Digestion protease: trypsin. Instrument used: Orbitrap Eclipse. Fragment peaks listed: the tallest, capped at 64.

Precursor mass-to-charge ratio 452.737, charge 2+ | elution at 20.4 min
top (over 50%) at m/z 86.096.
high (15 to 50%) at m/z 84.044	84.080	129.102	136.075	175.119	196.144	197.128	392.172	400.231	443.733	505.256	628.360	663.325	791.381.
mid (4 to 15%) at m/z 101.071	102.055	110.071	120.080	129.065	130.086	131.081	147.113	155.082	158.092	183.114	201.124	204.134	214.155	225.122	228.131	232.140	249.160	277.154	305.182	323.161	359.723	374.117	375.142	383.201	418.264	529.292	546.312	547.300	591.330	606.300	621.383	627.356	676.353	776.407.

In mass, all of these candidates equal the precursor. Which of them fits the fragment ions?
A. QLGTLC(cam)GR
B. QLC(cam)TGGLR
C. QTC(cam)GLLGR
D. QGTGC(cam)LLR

The answer is A, QLGTLC(cam)GR. Matching b and y ions: 7 for A, 3 for B, 3 for C and 2 for D.

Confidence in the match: 0.99
Peak annotations:
ion	m/z
Q-NH3 immonium	84.044
L/I immonium	86.096
a1	101.071
y1-NH3	158.092
y1	175.119
a2	214.155
b2-NH3	225.122
y2	232.140
y6-H2O++	323.161
y3-NH3	375.142
y3	392.172
p-H2O++	443.733
y4	505.256
y5	606.300
y6	663.325
y7	776.407